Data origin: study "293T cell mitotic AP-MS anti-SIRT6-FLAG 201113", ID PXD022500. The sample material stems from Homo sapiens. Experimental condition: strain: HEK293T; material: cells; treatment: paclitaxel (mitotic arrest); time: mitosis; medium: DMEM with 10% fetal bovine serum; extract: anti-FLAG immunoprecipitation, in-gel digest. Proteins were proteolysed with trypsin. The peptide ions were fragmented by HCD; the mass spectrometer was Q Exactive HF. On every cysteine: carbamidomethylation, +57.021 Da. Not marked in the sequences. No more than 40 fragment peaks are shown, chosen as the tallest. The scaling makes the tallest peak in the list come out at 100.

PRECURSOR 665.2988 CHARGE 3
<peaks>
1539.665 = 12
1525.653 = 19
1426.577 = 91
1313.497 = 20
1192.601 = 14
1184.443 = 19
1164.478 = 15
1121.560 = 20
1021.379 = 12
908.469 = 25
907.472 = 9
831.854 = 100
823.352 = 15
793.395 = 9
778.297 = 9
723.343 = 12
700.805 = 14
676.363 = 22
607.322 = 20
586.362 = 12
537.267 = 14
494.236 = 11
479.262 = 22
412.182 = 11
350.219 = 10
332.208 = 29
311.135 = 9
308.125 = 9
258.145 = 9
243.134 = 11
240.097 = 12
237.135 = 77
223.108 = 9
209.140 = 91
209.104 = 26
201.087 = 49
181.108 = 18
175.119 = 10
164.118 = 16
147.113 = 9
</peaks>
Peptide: HVLEYNEERDDFDLEA (confidence 0.90)
Modifications: none
Chemical formula: C86H124N22O33
Theoretical neutral mass: 1992.8701 Da
Error: +2.2 ppm
Bond coverage: 5 of 15
Source protein: U3 small nucleolar ribonucleoprotein protein IMP3 (IMP3, Q9NV31)
Taxon: Homo sapiens
Peaks accounted for: b2 237.14, b3 350.22, b4 479.26, b11^2 700.81, b13^2 831.85, y2-18 201.09, b3-18 332.21, a2 209.14, int. LE 243.13